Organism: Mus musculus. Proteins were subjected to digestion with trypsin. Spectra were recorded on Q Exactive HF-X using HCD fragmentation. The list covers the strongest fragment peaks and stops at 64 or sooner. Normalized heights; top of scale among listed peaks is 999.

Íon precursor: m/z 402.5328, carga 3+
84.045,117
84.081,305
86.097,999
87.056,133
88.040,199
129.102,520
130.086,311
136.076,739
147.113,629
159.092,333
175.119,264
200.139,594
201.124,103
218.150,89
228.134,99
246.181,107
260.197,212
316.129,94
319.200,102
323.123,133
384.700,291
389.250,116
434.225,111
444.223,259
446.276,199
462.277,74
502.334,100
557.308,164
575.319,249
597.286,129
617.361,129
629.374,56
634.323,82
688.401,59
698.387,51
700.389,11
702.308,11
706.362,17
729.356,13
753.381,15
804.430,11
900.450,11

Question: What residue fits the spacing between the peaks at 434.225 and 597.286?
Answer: Measured gap 163.061 versus residue mass 163.063: a match to tyrosine (Y).

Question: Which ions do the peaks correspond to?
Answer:
147.113,y(1) +K
218.150,y(2) +A
319.200,y(3) +T
434.225,y(4) +D
597.286,y(5) +Y
753.381,y(7) +GV
900.450,y(8) +F
129.102,y(1)-18
130.086,y(1)-17
200.139,y(2)-18
201.124,y(2)-17
84.081,imm(K-17)
88.040,imm(D)
136.076,imm(Y)

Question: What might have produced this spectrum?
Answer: AAYFGVYDTAK
Estimated probability: 0.99

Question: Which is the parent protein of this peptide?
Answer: ADP/ATP translocase 1 (Slc25a4, P48962), residues 189 to 199.